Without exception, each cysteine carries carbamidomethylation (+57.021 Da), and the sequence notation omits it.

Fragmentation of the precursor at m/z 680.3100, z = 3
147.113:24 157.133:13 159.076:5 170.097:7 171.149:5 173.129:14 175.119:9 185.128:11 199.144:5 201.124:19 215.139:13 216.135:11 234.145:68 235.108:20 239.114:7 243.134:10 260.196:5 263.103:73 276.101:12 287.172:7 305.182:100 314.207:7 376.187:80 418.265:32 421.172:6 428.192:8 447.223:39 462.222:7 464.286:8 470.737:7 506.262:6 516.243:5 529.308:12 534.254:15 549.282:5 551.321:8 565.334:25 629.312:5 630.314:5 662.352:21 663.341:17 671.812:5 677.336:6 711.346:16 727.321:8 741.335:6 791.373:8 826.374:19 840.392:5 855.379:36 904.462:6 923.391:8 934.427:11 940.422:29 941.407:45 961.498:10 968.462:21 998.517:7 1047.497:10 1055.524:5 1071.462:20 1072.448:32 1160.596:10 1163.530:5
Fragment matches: [(147.11, "y1"), (260.20, "y2"), (464.29, "y4"), (551.32, "y5"), (711.35, "y6"), (826.37, "y7"), (940.42, "y8"), (1071.46, "y9"), (276.10, "b3"), (741.34, "b7"), (855.38, "b8"), (428.19, "b8^2+"), (968.46, "b9"), (923.39, "y8-17"), (549.28, "b6-64"), (677.34, "b7-64"), (904.46, "b9-64")]
First choice: GAM[+15.9949]VTHQNIMNDCSGFIK
P(correct): 99%
PTMs: oxidation on M3 | Elemental formula: C84H135N25O28S3 | Theoretical neutral mass: 2037.9071 Da | Error: +0.5 ppm | Bonds covered: 11 of 17 | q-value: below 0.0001 | Source protein: Long-chain-fatty-acid--CoA ligase 1 (Acsl1, P18163) | Organism: Rattus norvegicus | Measured neutral mass: 2037.908 Da | Stretches of unproven order: G1-M3, V4-Q7, G15-F16

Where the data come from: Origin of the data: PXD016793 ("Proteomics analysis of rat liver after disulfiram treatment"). The sample was obtained from Rattus norvegicus. Recorded for this sample: strain: Sprague-Dawley; material: liver; treatment: none (standard diet alone); dose: 0 mg/kg body weight; medium: standard diet; time: 12 weeks. Protease used: trypsin. Mass spectrometer Q Exactive, fragmentation HCD.